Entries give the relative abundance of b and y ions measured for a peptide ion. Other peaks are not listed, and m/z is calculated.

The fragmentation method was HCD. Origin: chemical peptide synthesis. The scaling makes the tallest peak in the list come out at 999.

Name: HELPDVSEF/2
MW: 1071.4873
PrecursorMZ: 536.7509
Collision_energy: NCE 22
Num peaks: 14
166.086 809 y1
267.109 20 b2
295.129 160 y2
346.174 110 b6^2+
380.193 130 b3
382.161 160 y3
389.690 130 b7^2+
454.211 40 b8^2+
481.229 20 y4
592.273 260 b5
691.341 779 b6
693.309 40 y6
778.373 500 b7
907.416 999 b8

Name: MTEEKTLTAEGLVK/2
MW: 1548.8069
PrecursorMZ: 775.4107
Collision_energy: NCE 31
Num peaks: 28
147.113 330 y1
233.095 250 b2
246.181 320 y2
359.265 30 y3
362.138 200 b3
416.287 290 y4
491.181 190 b4
530.324 70 y10^2+
545.329 140 y5
594.845 90 y11^2+
596.282 140 b11^2+
616.366 230 y6
619.276 130 b5
659.367 170 y12^2+
709.891 330 y13^2+
717.414 420 y7
720.323 180 b6
830.498 430 y8
833.407 110 b7
931.546 999 y9
934.455 90 b8
1005.492 40 b9
1059.641 400 y10
1134.535 30 b10
1188.683 200 y11
1191.556 200 b11
1304.640 120 b12
1317.726 170 y12

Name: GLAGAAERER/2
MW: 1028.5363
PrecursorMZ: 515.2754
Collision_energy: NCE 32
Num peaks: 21
171.113 999 b2
175.119 889 y1
242.150 260 b3
299.171 140 b4
304.162 130 y2
330.675 70 y5^2+
366.193 100 y6^2+
370.208 120 b5
394.704 290 y7^2+
430.223 969 y8^2+
441.246 50 b6
460.263 290 y3
486.765 210 y9^2+
570.288 50 b7
589.305 70 y4
660.342 170 y5
726.389 90 b8
731.379 80 y6
788.401 280 y7
855.432 460 b9
859.438 280 y8

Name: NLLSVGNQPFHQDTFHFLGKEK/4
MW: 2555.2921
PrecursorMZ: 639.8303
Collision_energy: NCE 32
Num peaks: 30
147.113 230 y1
228.134 619 b2
276.155 60 y2
341.218 340 b3
429.745 110 y7^2+
461.272 180 y4
553.803 100 y9^2+
574.356 130 y5
577.626 100 y14^3+
658.327 60 y16^3+
675.346 100 y11^2+
677.334 220 y17^3+
698.383 60 b7
710.357 270 y18^3+
721.424 200 y6
739.368 170 y19^3+
743.875 160 y12^2+
777.062 70 y20^3+
817.410 190 y13^2+
858.483 130 y7
865.936 999 y14^2+
986.987 70 y16^2+
1005.552 50 y8
1015.498 739 y17^2+
1065.032 120 y18^2+
1106.599 80 y9
1108.548 120 y19^2+
1221.626 100 y10
1486.744 50 y12
1730.865 50 y14

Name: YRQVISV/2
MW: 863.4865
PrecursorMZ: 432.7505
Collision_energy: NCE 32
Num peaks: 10
118.086 380 y1
205.118 759 y2
274.153 40 b4^2+
318.202 10 y3
320.172 130 b2
374.211 50 b6^2+
448.230 410 b3
547.299 999 b4
660.383 649 b5
747.415 220 b6

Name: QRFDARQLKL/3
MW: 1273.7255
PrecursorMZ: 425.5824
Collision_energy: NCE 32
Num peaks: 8
132.102 300 y1
285.167 110 b2
364.742 210 y6^2+
387.704 400 b6^2+
451.733 539 b7^2+
508.275 350 b8^2+
547.262 999 b4
572.323 619 b9^2+

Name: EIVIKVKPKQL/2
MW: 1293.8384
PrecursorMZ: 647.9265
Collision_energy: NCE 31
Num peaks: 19
243.134 999 b2
260.160 230 y2
342.202 699 b3
420.787 140 y7^2+
455.286 120 b4
477.329 150 y8^2+
485.308 639 y4
518.350 200 b9^2+
526.863 529 y9^2+
582.379 330 b10^2+
583.405 120 y10^2+
613.403 330 y5
682.450 280 b6
712.472 569 y6
810.545 70 b7
840.567 629 y7
953.651 549 y8
1035.693 140 b9
1052.719 280 y9

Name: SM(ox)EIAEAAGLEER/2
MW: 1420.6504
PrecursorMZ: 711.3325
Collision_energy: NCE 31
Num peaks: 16
175.119 210 y1
235.075 490 b2
304.162 110 y2
364.117 649 b3
433.204 80 y3
477.201 160 b4
546.288 30 y4
548.238 50 b5
603.310 310 y5
674.347 320 y6
745.384 440 y7
748.318 20 b7
874.427 410 y8
945.464 999 y9
1058.548 250 y10
1187.590 360 y11

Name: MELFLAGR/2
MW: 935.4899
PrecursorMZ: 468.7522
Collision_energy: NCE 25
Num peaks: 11
175.119 10 y1
232.140 60 y2
261.090 899 b2
303.178 220 y3
338.711 40 y6^2+
374.174 250 b3
416.262 420 y4
521.243 40 b4
563.330 689 y5
676.414 999 y6
805.457 260 y7

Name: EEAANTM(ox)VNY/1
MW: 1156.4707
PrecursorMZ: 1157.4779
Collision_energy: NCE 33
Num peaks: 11
259.092 404 b2
296.124 500 y2
330.130 690 b3
395.193 380 y3
401.167 452 b4
515.210 595 b5
542.228 380 y4
616.257 999 b6
643.276 285 y5
763.293 523 b7
862.361 190 b8

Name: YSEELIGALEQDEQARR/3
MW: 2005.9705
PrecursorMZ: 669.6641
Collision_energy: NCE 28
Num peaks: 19
175.119 20 y1
251.103 160 b2
330.183 10 y5^2+
380.145 50 b3
451.726 20 y7^2+
509.188 90 b4
516.247 20 y8^2+
530.316 10 y4
572.789 50 y9^2+
608.307 100 y10^2+
622.272 80 b5
636.818 999 y11^2+
659.358 40 y5
693.360 799 y12^2+
735.356 10 b6
749.902 480 y13^2+
814.424 450 y14^2+
878.945 699 y15^2+
922.461 609 y16^2+